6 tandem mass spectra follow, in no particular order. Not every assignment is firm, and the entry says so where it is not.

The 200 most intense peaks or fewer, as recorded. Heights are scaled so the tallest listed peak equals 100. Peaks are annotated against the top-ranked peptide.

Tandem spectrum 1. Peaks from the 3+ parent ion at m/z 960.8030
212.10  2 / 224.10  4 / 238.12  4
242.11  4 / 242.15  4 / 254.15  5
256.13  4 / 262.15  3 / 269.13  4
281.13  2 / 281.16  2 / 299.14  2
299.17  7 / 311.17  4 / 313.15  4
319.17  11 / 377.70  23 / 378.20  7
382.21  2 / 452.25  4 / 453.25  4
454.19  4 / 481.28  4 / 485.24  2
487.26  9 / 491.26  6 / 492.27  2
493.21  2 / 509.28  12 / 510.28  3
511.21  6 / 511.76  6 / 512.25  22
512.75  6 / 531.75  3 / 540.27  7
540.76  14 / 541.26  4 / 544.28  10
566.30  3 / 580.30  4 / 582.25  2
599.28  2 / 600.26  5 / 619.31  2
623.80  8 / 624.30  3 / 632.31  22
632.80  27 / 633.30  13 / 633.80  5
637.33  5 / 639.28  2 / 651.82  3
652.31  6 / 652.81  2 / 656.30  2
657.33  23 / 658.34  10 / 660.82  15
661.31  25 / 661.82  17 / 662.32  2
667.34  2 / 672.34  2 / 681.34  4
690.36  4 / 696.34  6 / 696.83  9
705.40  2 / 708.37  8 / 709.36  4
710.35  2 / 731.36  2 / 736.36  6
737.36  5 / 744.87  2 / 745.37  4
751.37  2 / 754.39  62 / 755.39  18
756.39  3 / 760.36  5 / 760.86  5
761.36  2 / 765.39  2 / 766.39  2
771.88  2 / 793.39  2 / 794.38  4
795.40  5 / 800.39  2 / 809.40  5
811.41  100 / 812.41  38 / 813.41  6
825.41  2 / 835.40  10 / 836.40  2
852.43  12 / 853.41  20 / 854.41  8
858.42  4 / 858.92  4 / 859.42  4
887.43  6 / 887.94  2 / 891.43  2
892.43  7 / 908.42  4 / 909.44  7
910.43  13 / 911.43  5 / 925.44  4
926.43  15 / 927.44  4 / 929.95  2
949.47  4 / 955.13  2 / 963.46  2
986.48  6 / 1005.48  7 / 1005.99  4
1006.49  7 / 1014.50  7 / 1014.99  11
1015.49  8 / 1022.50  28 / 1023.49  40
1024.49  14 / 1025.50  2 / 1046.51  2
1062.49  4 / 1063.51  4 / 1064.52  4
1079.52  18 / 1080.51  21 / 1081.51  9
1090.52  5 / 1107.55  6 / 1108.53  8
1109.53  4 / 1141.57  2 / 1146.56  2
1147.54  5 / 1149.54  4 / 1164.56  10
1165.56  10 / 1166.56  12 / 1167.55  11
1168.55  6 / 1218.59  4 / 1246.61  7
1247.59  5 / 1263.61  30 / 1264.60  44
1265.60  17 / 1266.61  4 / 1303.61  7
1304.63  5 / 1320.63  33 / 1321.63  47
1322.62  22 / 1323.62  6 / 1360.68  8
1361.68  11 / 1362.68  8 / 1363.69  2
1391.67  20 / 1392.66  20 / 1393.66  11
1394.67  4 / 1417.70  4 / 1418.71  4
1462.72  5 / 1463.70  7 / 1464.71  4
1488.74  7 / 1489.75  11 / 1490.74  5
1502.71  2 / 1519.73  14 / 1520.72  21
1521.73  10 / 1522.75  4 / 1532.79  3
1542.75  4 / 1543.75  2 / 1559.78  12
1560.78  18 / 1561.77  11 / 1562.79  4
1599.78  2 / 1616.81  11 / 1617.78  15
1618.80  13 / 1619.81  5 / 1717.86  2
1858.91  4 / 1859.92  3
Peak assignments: none made
ID: not identified

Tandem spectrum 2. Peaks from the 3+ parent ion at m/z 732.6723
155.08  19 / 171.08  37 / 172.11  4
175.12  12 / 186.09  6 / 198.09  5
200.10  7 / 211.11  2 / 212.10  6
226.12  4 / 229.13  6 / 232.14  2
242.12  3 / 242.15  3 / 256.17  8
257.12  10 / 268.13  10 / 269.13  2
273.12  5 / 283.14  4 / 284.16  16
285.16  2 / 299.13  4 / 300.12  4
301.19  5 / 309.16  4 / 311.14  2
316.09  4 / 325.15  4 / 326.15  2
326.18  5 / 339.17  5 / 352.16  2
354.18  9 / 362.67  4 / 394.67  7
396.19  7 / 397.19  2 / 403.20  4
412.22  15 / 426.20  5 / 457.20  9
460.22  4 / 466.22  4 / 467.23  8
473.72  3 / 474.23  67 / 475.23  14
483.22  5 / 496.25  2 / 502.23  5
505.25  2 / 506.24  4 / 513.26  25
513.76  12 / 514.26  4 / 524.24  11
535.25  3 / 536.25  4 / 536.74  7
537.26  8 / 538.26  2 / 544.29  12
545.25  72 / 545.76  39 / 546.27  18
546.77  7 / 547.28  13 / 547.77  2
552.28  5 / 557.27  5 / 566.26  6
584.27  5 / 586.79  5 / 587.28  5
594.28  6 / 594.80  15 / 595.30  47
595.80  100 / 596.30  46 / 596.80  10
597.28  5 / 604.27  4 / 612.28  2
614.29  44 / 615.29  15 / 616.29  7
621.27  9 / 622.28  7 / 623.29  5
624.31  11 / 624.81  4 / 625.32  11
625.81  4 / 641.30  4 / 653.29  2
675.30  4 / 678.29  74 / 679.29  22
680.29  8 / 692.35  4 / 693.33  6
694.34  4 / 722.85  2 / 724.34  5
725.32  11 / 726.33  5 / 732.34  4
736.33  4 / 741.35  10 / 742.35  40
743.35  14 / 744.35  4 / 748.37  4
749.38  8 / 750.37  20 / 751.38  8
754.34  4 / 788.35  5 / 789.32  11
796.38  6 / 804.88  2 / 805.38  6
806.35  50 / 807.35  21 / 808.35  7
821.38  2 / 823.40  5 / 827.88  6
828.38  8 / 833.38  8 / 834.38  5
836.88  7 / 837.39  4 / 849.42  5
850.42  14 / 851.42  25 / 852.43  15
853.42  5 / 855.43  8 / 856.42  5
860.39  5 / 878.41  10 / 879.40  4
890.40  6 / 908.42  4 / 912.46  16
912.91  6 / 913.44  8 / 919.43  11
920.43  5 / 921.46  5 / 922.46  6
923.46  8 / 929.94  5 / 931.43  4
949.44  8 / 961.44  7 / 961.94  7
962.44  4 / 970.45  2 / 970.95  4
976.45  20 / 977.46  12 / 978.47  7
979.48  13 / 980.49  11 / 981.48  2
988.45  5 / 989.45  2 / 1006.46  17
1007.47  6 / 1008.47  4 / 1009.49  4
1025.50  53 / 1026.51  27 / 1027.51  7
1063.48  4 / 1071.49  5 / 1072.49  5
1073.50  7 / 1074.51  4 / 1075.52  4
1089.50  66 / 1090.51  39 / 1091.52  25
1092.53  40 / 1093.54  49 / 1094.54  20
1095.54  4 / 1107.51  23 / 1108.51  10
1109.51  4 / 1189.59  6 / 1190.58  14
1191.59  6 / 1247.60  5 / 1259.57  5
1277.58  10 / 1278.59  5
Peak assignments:
| m/z | ion |
|---|---|
| 175.12 | y1 +R |
| 742.35 | y12 2+ |
| 949.44 | y16 2+ |
| 1006.46 | y17 2+ +L |
| 186.09 | b2 +AN |
| 299.13 | b3 +L |
| 614.29 | b6 +SDL |
| 457.20 | b9 2+ +VSL |
| 1189.59 | b11 +EM[Oxidation] |
| 595.30 | b11 2+ |
| 724.34 | y6-H3PO4 |
| 615.29 | b6 isotope |
ID: ANLSDLVSLEM[Oxidation]GKLIS[Phospho]SS[Phospho]R (55%) / ANLSDLVSLEM[Oxidation]GKLIS[Phospho]S[Phospho]SR (20%) / ANLSDLVSLEM[Oxidation]GKLISS[Phospho]S[Phospho]R (15%)
These differ only in where the modification sits.

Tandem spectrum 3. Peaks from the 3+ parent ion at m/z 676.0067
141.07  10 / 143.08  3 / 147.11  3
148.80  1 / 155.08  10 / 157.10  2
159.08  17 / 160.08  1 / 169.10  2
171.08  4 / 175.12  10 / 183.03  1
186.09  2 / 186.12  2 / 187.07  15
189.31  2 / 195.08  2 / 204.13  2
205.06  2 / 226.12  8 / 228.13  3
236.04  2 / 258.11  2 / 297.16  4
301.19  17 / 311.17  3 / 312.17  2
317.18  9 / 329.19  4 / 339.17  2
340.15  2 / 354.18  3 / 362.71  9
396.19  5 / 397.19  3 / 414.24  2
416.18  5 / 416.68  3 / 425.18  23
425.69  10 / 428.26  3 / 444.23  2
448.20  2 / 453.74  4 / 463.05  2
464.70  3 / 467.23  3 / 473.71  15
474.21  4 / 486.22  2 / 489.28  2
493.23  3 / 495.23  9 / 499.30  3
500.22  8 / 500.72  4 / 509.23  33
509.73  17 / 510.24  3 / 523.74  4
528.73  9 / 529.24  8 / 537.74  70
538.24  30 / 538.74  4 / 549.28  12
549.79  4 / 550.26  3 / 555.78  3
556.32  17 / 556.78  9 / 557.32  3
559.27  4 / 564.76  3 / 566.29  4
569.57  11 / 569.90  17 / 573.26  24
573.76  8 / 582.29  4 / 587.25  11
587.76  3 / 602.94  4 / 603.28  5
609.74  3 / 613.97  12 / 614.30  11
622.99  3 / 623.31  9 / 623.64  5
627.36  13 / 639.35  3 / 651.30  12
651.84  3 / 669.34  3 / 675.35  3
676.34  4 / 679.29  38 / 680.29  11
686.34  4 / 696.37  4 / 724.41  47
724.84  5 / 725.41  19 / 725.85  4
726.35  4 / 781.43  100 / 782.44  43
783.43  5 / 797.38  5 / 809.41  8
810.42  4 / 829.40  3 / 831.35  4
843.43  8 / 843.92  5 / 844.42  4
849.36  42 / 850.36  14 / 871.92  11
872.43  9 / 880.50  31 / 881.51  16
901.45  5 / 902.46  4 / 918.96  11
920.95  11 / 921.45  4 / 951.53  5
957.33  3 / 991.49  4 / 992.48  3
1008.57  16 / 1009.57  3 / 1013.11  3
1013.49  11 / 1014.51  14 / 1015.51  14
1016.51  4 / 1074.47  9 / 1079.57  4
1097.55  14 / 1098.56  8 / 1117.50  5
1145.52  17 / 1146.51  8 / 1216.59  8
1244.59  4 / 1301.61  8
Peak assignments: none made
ID: no confident match

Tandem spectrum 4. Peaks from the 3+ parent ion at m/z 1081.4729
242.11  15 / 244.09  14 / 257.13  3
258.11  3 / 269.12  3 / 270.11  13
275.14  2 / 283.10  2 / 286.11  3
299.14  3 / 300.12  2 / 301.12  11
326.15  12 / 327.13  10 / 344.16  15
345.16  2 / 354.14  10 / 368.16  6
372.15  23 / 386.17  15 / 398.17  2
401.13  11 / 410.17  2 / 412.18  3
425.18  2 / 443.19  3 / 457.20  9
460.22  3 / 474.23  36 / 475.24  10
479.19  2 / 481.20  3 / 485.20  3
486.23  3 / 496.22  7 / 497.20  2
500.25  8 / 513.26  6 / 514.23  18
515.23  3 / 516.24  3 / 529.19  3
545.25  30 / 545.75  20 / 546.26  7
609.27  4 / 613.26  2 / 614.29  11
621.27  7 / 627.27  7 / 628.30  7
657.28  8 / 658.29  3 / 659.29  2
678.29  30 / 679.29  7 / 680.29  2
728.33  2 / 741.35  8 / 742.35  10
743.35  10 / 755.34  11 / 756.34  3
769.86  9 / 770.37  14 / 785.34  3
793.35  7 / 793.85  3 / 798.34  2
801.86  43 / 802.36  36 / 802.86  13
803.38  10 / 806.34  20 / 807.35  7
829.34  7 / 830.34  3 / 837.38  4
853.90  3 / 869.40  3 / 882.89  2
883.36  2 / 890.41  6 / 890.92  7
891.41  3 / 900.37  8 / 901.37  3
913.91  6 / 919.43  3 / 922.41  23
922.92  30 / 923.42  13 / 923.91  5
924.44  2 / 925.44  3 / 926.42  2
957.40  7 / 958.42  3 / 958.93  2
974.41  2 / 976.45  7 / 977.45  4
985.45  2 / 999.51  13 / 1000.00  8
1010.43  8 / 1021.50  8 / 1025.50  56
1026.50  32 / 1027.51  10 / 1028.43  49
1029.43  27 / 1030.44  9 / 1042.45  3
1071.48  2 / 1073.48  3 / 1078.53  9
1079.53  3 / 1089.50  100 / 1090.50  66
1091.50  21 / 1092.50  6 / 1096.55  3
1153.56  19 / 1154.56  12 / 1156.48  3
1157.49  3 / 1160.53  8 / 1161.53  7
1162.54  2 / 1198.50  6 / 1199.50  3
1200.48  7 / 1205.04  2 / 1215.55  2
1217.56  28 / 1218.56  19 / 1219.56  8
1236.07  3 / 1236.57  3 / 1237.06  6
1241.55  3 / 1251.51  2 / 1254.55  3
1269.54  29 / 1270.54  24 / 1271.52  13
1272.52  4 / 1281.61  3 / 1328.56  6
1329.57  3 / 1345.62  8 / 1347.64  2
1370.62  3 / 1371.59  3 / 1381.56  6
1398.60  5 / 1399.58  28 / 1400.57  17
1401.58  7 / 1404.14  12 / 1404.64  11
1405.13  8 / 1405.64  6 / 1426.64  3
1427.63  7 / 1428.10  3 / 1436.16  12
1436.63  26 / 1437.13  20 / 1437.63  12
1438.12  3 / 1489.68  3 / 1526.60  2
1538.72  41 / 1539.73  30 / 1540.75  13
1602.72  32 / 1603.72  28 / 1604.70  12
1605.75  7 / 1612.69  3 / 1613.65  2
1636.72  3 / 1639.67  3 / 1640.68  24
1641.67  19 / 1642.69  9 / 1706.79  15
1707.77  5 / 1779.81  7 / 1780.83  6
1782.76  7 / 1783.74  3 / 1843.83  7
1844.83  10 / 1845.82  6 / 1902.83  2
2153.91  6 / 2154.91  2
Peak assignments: none made
ID: no peptide assigned

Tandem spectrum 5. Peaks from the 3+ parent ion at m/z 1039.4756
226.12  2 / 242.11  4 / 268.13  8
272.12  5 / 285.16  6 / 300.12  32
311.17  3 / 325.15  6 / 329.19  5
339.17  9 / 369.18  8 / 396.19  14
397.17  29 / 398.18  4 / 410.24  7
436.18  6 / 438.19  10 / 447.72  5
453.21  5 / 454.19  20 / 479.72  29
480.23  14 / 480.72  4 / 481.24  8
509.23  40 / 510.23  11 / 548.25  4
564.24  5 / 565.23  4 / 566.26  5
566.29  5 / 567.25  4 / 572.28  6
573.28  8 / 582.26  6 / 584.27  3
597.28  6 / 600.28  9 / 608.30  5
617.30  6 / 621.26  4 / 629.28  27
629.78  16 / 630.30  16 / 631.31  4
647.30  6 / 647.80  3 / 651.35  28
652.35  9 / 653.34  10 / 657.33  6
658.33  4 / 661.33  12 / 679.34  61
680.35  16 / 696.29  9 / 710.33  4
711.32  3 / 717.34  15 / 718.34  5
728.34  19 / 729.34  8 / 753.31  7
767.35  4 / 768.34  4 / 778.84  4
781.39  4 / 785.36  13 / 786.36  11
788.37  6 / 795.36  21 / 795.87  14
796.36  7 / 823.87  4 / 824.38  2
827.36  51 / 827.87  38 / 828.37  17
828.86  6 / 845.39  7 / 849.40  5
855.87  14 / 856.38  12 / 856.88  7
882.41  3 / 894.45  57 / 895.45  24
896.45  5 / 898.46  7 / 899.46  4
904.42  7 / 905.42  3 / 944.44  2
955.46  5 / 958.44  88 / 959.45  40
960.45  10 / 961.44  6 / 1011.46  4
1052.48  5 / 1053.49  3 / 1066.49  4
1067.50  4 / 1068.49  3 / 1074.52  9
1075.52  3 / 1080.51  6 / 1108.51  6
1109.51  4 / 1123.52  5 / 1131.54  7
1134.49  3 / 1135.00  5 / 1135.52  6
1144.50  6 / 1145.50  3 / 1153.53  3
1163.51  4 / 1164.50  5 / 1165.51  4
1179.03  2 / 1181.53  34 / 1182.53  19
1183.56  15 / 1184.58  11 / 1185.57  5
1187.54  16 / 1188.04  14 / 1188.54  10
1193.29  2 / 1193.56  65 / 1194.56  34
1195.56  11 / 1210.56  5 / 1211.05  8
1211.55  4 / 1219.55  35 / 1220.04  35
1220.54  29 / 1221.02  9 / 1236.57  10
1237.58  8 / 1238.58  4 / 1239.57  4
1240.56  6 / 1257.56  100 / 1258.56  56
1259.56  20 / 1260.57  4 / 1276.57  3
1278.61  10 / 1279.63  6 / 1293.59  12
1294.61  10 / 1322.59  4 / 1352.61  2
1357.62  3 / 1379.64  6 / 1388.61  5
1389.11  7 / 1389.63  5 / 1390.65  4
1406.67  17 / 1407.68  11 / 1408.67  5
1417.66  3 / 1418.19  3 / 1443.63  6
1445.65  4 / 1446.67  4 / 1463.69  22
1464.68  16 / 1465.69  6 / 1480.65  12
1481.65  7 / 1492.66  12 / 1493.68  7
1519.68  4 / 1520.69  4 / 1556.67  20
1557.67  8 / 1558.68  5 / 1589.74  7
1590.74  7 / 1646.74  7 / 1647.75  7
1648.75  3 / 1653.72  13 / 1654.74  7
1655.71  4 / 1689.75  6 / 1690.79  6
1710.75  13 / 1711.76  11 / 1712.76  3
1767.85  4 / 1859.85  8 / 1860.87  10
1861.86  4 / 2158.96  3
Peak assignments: none made
ID: none found

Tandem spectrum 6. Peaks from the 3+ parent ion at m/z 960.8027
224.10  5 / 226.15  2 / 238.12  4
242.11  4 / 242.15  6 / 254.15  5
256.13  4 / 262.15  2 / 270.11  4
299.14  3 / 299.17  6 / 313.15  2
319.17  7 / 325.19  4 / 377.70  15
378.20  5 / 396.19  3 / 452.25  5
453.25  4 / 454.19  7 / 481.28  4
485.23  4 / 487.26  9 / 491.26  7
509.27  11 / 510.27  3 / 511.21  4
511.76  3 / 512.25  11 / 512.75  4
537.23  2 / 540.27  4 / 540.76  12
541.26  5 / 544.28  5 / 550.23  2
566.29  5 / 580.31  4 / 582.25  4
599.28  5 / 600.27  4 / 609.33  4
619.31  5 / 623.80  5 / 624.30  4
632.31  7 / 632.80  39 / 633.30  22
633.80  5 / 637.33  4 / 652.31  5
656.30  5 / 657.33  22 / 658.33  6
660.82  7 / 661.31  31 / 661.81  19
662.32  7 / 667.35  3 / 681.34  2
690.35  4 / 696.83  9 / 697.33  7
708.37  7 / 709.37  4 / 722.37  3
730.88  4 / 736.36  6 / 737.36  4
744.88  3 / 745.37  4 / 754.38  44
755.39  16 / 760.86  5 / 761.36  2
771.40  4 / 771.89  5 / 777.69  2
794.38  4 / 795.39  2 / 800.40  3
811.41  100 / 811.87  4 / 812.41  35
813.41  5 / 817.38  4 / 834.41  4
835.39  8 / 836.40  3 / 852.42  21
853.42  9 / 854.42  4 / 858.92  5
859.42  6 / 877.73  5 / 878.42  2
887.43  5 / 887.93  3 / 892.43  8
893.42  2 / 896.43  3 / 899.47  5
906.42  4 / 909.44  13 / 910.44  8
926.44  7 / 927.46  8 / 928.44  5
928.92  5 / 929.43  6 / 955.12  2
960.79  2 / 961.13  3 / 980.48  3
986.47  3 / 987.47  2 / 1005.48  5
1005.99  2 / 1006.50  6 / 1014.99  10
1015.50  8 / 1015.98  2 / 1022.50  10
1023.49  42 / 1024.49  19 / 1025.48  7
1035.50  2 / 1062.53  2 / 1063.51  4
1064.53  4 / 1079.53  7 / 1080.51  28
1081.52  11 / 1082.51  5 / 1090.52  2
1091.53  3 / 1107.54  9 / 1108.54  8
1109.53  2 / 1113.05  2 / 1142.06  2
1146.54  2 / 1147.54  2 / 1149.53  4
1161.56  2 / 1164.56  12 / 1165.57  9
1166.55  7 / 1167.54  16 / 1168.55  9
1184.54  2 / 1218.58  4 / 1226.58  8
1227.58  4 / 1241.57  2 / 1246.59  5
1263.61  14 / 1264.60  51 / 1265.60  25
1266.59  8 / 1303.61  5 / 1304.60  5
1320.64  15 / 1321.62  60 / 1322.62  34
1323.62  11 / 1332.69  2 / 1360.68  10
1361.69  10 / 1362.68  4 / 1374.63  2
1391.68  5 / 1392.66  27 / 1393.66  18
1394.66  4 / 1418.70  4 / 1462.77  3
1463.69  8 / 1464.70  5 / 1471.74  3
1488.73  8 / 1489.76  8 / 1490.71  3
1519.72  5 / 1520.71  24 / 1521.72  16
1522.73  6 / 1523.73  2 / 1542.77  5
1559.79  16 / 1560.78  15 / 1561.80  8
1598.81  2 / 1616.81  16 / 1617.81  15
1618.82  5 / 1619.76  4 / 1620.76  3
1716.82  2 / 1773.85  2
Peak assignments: none made
ID: unidentified

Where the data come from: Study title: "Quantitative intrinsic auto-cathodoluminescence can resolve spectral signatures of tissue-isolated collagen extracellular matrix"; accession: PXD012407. Note that the instrument was Q Exactive. The fragment scans are low resolution (about ±0.5 m/z).